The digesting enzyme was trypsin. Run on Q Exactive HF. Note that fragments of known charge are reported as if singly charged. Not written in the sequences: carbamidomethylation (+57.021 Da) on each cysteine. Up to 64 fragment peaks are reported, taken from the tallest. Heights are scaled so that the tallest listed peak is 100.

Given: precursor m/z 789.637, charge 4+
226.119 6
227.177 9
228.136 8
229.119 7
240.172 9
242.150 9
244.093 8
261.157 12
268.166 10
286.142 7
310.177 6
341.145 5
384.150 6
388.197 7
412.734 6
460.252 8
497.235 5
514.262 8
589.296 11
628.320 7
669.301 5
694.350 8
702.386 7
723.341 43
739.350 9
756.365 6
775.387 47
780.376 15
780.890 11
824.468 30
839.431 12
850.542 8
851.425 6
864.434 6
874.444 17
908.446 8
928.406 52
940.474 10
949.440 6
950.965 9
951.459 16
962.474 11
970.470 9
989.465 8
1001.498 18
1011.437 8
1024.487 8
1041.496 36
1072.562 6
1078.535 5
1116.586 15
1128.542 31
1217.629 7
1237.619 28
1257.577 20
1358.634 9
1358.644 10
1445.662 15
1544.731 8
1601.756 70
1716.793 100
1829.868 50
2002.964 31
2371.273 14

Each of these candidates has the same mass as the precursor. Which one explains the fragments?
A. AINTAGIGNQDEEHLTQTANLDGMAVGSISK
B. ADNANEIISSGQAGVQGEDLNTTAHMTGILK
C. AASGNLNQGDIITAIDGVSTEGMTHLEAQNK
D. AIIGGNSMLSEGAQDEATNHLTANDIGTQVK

Option C: AASGNLNQGDIITAIDGVSTEGMTHLEAQNK. How many b and y ions does each candidate match? 2 for A, 1 for B, 21 for C and 0 for D.

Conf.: high, 99%
Fragment assignments:
- 227.177: II internal
- 228.136: NL internal
- 229.119: DI internal
- 261.157: y2
- 286.142: y5-H2O(2+)
- 384.150: b5-NH3
- 460.252: y4
- 497.235: b6-NH3
- 514.262: b6
- 589.296: y5
- 702.386: y6
- 723.341: y13(2+)
- 739.350: b8-NH3
- 756.365: b8
- 839.431: y7
- 928.406: b10
- 940.474: y8
- 950.965: y18(2+)
- 951.459: y18(2+) M+1
- 1001.498: y19(2+)
- 1024.487: b11-NH3
- 1041.496: b11
- 1128.542: y10
- 1237.619: b13-H2O
- 1257.577: y11
- 1358.634: y12
- 1445.662: y13
- 1544.731: y14
- 1601.756: y15
- 1716.793: y16
- 1829.868: y17